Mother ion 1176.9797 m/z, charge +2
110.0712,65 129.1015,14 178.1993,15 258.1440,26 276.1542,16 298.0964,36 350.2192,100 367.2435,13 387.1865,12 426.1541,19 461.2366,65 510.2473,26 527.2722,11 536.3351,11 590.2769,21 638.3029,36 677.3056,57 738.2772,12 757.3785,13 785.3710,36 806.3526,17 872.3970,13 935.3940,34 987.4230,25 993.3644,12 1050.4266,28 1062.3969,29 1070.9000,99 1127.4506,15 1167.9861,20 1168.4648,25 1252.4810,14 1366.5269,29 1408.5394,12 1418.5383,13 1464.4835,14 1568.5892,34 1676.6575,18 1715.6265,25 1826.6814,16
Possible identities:
  VLHC[Carbamidomethyl]QFSDNSDDEESEGQEK, 99%
Modified residues: carbamidomethylation on C4; Molecular formula: C94H141N27O42S; Calculated mass: 2351.9448 Da; Mass error: +0.0 ppm; Intensity explained: 92%; Cleavages seen: 16 of 19
Peak labels: 110.0712 [imm H], 129.1015 [y1-18], 258.1440 [y2-18], 276.1542 [y2], 298.0964 [internal HC[Carbamidomethyl]], 350.2192 [b3], 387.1865 [y3-17], 426.1541 [internal HC[Carbamidomethyl]Q], 461.2366 [y4], 510.2473 [b4], 590.2769 [y5], 638.3029 [b5], 677.3056 [y6], 757.3785 [a6], 785.3710 [b6], 806.3526 [y7], 872.3970 [b7], 935.3940 [y8], 987.4230 [b8], 993.3644 [y17-18^2+], 1050.4266 [y9], 1062.3969 [y18-17^2+], 1070.9000 [y18^2+], 1127.4506 [y19^2+], 1167.9861 [precursor-18^2+], 1168.4648 [precursor-17^2+], 1252.4810 [y11], 1366.5269 [y12], 1418.5383 [b12], 1568.5892 [y14], 1676.6575 [b14], 1715.6265 [y15], 1826.6814 [y16-17]

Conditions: Experimental condition: run type: standard. For these spectra the fragmentation method was HCD. Origin: chemical peptide synthesis.